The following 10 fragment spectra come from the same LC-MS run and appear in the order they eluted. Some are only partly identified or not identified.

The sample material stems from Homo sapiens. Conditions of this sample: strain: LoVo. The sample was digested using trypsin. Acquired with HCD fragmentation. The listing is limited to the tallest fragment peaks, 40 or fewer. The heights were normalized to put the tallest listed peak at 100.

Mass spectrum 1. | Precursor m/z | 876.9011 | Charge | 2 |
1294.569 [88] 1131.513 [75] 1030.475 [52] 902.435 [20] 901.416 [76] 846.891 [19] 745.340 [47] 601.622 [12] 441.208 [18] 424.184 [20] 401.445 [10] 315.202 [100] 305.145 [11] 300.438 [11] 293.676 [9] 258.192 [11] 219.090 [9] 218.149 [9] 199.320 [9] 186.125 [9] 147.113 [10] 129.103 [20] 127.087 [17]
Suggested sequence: (+43.01)-ETGKYTEGVDEADPAK - 0.99
Identified fragments: 129.103 (y_1-H2O), 147.113 (y_1), 186.125 (internal GK), 218.149 (y_2), 315.202 (y_3), 441.208 (b_4-H2O), 745.340 (y_7), 901.416 (y_9), 1030.475 (y_10), 1131.513 (y_11), 1294.569 (y_12)

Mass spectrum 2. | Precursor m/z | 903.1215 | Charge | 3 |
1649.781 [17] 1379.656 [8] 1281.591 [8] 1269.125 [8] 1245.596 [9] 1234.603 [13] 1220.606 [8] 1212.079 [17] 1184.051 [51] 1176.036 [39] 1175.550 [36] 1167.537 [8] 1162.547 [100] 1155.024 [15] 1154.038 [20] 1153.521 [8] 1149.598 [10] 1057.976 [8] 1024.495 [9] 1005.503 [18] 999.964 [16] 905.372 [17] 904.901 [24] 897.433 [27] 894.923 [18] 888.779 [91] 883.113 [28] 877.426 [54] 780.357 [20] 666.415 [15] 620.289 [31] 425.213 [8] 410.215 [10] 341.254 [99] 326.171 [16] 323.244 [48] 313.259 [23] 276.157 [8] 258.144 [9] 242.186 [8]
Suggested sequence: (+43.01)-KLVPLDYGEDDKNATKGTVNTEEK - 0.60 or KLVPLDYGEDDK(+43.01)NATKGTVNTEEK - 0.15 or KLVPLDYGEDDKNATK(+43.01)GTVNTEEK - 0.10
Identified fragments for the first candidate: 258.144 (y_2-H2O), 276.157 (y_2), 326.171 (internal PLD), 620.289 (y_5), 877.426 (y_8), 897.433 (prec-NH3 3+), 999.964 (y_18 2+), 1154.038 (y_21-NH3 2+), 1162.547 (y_21 2+), 1212.079 (y_22 2+), 1649.781 (y_15)

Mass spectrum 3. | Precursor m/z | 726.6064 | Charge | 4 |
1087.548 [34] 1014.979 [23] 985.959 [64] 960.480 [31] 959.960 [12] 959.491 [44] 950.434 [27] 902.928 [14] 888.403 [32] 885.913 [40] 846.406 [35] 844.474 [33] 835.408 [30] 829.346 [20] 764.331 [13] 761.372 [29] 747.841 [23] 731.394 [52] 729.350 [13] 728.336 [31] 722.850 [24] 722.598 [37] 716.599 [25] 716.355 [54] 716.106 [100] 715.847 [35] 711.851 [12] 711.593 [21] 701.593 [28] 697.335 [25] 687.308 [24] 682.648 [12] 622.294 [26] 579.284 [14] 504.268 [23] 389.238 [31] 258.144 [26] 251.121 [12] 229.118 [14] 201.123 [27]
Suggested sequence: (+43.01)-TPKHDVHQIC(+57.02)DKDAQQDLNLDIEK - 0.90
Identified fragments: 258.144 (y_2-H2O), 389.238 (y_3), 504.268 (y_4), 622.294 (b_5), 687.308 (b_17 3+), 731.394 (y_6), 761.372 (y_19 3+), 844.474 (y_7), 902.928 (y_15 2+), 959.491 (y_8), 1014.979 (y_17-NH3 2+), 1087.548 (y_9)

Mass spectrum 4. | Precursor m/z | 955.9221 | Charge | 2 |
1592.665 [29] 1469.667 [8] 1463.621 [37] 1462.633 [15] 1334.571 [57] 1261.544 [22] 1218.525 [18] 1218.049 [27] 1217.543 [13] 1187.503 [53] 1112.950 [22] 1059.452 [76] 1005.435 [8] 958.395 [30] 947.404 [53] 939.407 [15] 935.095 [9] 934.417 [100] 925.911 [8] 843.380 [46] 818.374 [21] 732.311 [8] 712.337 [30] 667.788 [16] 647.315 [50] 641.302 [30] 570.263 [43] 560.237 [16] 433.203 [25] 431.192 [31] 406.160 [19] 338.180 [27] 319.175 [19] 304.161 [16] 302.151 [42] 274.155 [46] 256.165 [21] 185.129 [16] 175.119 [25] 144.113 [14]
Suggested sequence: (+43.01)-KFEEFQTDMAAHEER - 0.99
Identified fragments: 144.113 (a_1), 175.119 (y_1), 302.151 (b_2-NH3), 304.161 (y_2), 319.175 (b_2), 406.160 (internal FEE), 431.192 (b_3-NH3), 433.203 (y_3), 560.237 (b_4-NH3), 570.263 (y_4), 641.302 (y_5), 667.788 (y_11 2+), 712.337 (y_6), 732.311 (y_12 2+), 843.380 (y_7), 947.404 (prec-NH3 2+), 958.395 (y_8), 1059.452 (y_9), 1187.503 (y_10), 1334.571 (y_11), 1463.621 (y_12), 1592.665 (y_13)

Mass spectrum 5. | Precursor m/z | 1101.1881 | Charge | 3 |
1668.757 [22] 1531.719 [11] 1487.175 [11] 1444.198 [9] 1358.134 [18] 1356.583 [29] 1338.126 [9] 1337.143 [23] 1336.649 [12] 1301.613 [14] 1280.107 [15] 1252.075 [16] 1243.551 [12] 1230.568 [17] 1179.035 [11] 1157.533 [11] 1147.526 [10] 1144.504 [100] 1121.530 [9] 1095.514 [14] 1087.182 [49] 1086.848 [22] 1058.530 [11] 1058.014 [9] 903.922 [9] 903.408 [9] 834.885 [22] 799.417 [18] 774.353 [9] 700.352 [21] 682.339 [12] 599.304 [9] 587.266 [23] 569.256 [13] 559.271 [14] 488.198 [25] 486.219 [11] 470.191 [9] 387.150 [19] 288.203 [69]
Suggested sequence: TPSSDVLVFDYTK(+43.01)HPSKPDPSGEC(+57.02)NPDLR - 0.90
Identified fragments: 288.203 (y_2), 387.150 (internal PSSD), 470.191 (b_5-H2O), 486.219 (internal PSSDV), 488.198 (b_5), 559.271 (a_6), 569.256 (b_6-H2O), 587.266 (b_6), 599.304 (internal PSSDVL), 682.339 (b_7-H2O), 700.352 (b_7), 774.353 (y_6), 799.417 (b_8), 834.885 (y_15 2+), 903.408 (y_7), 1095.514 (prec-NH3 3+), 1144.504 (y_10), 1243.551 (y_21-NH3 2+), 1252.075 (y_21 2+), 1301.613 (y_22 2+), 1356.583 (y_12), 1358.134 (y_23 2+), 1668.757 (y_15)

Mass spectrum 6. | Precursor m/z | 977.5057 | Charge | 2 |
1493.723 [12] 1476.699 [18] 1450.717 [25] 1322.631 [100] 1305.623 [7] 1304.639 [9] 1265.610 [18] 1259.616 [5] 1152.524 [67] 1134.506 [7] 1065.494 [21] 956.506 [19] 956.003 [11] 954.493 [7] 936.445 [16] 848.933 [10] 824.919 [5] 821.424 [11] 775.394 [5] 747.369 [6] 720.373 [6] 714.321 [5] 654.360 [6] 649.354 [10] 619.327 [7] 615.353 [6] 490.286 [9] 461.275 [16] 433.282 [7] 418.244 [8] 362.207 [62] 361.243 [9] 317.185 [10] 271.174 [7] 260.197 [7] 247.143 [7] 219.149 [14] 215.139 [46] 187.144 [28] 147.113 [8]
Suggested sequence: TLFVK(+43.01)GLSEDTTEETLK - 0.98
Identified fragments: 147.113 (y_1), 187.144 (a_2), 215.139 (b_2), 219.149 (internal FV-CO), 247.143 (internal FV), 260.197 (y_2), 271.174 (internal VK(+43.01)), 361.243 (y_3), 362.207 (b_3), 418.244 (internal FVK(+43.01)), 433.282 (a_4), 461.275 (b_4), 490.286 (y_4), 615.353 (b_5-NH3), 619.327 (y_5), 720.373 (y_6), 747.369 (y_13 2+), 821.424 (y_7), 936.445 (y_8), 1065.494 (y_9), 1134.506 (y_10-H2O), 1152.524 (y_10), 1265.610 (y_11), 1322.631 (y_12), 1476.699 (y_13-NH3), 1493.723 (y_13)

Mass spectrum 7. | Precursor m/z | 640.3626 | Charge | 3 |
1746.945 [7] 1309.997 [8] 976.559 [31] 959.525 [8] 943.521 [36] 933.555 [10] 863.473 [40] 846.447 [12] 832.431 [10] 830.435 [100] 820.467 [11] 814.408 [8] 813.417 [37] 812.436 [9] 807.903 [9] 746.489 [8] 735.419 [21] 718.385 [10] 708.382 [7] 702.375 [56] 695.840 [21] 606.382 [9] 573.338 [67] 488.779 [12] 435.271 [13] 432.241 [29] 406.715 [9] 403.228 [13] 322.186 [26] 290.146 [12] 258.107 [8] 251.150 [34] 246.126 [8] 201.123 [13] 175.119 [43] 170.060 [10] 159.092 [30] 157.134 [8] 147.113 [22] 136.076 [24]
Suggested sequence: LHAIK(+43.01)EQLIQEGLLDR - 0.98
Identified fragments: 175.119 (y_1), 251.150 (b_2), 258.107 (internal EQ), 290.146 (y_2), 322.186 (b_3), 403.228 (y_3), 406.715 (y_7-H2O 2+), 432.241 (b_7 2+), 435.271 (b_4), 488.779 (b_8 2+), 573.338 (y_5), 702.375 (y_6), 718.385 (b_6-NH3), 735.419 (b_6), 813.417 (y_7-NH3), 830.435 (y_7), 846.447 (b_7-NH3), 863.473 (b_7), 943.521 (y_8), 959.525 (b_8-NH3), 976.559 (b_8)

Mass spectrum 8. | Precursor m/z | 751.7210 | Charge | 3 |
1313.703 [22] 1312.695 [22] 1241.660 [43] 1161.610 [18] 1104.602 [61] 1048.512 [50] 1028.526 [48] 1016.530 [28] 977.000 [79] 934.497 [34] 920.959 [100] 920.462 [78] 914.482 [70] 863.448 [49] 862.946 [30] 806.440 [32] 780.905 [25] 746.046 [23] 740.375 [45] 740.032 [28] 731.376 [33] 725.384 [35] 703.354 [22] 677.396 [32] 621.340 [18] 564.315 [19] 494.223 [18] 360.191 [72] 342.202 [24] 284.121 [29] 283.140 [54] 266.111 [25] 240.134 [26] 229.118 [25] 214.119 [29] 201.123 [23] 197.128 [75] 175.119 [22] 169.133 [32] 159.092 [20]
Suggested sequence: (+43.01)-EKIDFQHAHGLQELEFIR - 0.99
Identified fragments: 175.119 (y_1), 201.123 (internal ID-CO), 229.118 (internal ID), 283.140 (b_2-H2O), 284.121 (b_2-NH3), 564.315 (y_4), 621.340 (y_10 2+), 677.396 (y_5), 725.384 (y_12 2+), 746.046 (prec-NH3 3+), 780.905 (y_13-NH3 2+), 806.440 (y_6), 862.946 (y_14 2+), 863.448 (y_14 2+ iso1), 920.462 (y_15 2+), 920.959 (y_15 2+ iso1), 934.497 (y_7), 977.000 (y_16 2+), 1104.602 (y_9), 1241.660 (y_10), 1312.695 (y_11), 1313.703 (y_11 iso1)

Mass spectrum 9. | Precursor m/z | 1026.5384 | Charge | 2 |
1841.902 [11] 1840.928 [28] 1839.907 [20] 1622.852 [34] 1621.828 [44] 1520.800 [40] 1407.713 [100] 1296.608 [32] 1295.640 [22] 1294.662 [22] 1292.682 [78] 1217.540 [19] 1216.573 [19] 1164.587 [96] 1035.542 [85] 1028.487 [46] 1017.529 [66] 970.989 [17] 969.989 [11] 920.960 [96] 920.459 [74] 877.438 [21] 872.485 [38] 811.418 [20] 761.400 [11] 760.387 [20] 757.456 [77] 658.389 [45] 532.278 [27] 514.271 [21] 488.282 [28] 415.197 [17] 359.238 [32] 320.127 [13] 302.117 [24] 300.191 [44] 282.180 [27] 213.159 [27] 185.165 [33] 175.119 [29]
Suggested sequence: IVSMTLDKEYDVAVEAIR - 0.99
Identified fragments: 175.119 (y_1), 185.165 (a_2), 213.159 (b_2), 282.180 (b_3-H2O), 300.191 (b_3), 302.117 (internal SMT-H2O), 320.127 (internal SMT), 359.238 (y_3), 488.282 (y_4), 514.271 (b_5-H2O), 532.278 (b_5), 658.389 (y_6), 757.456 (y_7), 760.387 (b_7), 811.418 (y_14 2+), 872.485 (y_8), 920.459 (y_16 2+), 920.960 (y_16 2+ iso1), 969.989 (y_17 2+), 1017.529 (b_9), 1035.542 (y_9), 1164.587 (y_10), 1292.682 (y_11), 1407.713 (y_12), 1520.800 (y_13), 1621.828 (y_14), 1839.907 (y_16)

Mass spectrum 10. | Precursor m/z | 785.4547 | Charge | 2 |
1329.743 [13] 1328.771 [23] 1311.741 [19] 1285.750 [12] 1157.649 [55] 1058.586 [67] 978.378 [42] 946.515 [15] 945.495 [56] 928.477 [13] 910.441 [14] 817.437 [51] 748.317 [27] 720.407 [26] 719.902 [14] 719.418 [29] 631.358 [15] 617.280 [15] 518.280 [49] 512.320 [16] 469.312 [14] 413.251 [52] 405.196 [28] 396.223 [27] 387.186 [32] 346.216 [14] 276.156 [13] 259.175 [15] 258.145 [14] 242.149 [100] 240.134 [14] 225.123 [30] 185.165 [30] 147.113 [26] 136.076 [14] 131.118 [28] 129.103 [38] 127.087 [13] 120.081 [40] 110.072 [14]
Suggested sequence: LQK(+43.01)VIQWLLEEK - 0.55 or (+43.01)-LQKVIQWLLEEK - 0.45
Identified fragments for the first candidate: 129.103 (y_1-H2O), 147.113 (y_1), 225.123 (b_2-NH3), 242.149 (b_2), 258.145 (y_2-H2O), 276.156 (y_2), 387.186 (y_3-H2O), 396.223 (b_3-NH3), 405.196 (y_3), 413.251 (b_3), 512.320 (b_4), 518.280 (y_4), 631.358 (y_5), 719.902 (y_11-H2O 2+), 720.407 (y_11-NH3 2+), 817.437 (y_6), 928.477 (y_7-NH3), 945.495 (y_7), 1058.586 (y_8), 1157.649 (y_9), 1311.741 (y_10-NH3), 1328.771 (y_10)